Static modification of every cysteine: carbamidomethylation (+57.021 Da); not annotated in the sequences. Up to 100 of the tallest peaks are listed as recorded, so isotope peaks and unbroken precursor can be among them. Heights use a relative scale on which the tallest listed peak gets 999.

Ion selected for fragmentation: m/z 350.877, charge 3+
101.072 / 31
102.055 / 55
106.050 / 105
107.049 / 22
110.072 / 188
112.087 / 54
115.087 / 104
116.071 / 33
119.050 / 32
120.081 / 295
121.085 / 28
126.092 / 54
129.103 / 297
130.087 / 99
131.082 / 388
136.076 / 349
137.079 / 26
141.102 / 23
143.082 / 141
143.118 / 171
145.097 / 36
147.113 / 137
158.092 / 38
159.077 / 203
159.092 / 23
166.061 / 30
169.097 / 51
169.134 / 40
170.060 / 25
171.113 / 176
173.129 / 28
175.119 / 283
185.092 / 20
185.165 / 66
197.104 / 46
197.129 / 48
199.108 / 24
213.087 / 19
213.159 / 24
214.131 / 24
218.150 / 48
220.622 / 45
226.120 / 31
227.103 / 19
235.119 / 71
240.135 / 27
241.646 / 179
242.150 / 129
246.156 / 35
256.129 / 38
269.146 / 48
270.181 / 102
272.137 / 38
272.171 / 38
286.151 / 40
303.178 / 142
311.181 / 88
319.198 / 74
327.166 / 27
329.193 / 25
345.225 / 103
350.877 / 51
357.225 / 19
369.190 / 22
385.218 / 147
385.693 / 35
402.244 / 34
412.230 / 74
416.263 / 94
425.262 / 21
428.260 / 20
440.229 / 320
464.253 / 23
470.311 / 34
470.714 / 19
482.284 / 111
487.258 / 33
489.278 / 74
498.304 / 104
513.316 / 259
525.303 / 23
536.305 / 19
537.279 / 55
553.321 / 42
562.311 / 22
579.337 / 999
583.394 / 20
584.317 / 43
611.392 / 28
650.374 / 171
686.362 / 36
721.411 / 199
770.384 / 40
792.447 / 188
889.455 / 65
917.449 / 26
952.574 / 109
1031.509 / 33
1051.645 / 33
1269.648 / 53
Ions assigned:
- y1 +R, 175.119
- y2 +Q, 303.178
- y3++ +H, 220.622
- y4 +L, 553.321
- b2 +RD, 272.137
- b3 +I, 385.218
- b4 +L, 498.304
- b5 +L, 611.392
- y1-NH3, 158.092
- y2-NH3, 286.151
- a3, 357.225
- a4, 470.311
- a5, 583.394
- precursor+++, 350.877
- immonium Q, 101.072
- immonium H, 110.072
- immonium R-NH3, 112.087
Shortlist:
  RDILLHQR (very strong, 99%)
Modifications: none
Molecular formula: C45H79N17O12
Monoisotopic mass: 1049.6094 Da
Share of listed intensity explained: 15%
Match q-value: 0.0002
Taxon: Trypanosoma brucei
Precursor neutral mass: 1049.609 Da
Residues whose order the peaks leave open: R1-D2

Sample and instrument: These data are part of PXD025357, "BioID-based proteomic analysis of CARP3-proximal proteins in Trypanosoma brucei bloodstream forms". Sample: Trypanosoma brucei. Recorded for this sample: material: cells; time: bloodstream form. The digest was prepared with trypsin. Which instrument? Q Exactive. The software merged each recognised isotope cluster into one peak at charge 1.